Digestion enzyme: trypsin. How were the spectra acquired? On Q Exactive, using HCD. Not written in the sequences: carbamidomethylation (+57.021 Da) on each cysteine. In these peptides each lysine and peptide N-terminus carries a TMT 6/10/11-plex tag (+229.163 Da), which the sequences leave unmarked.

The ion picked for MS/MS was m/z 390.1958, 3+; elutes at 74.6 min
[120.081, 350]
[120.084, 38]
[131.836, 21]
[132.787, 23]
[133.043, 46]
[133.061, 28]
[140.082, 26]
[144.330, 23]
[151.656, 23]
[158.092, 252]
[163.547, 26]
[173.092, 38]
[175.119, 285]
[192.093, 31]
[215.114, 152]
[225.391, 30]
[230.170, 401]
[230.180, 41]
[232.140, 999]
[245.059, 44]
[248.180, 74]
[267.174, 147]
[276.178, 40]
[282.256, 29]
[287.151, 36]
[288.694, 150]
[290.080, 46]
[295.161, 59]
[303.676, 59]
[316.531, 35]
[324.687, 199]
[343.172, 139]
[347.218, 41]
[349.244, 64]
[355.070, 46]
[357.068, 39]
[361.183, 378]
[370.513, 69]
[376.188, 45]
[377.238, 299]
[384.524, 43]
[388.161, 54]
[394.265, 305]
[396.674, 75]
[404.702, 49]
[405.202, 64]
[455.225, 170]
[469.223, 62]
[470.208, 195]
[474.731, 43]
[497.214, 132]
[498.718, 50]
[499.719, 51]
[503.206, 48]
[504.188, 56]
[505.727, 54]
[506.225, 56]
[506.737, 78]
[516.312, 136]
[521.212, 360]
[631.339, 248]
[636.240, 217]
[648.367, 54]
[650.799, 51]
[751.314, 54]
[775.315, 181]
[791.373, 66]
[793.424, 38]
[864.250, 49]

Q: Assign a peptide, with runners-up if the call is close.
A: FRDCEGR
Confidence: near certain, 99%

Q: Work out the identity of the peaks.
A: imm. F 120.081, imm. C(cam) 133.043, y1-NH3 158.092, y1 175.119, y2-NH3 215.114, cleaved tag 230.170, y2 232.140, b2^2 267.174, internal CE 290.080, b3^2 324.687, y3-H2O 343.172, a1 349.244, y3 361.183, b1 377.238, precursor-NH3^3 384.524, y6-NH3^2 388.161, y6^2 396.674, b4^2 404.702, b5^2 469.223, y4-H2O 503.206, y4-NH3 504.188, b2-NH3 516.312, y4 521.212, b3-NH3 631.339, y5 636.240, b3 648.367, y6-NH3 775.315, b4-NH3 791.373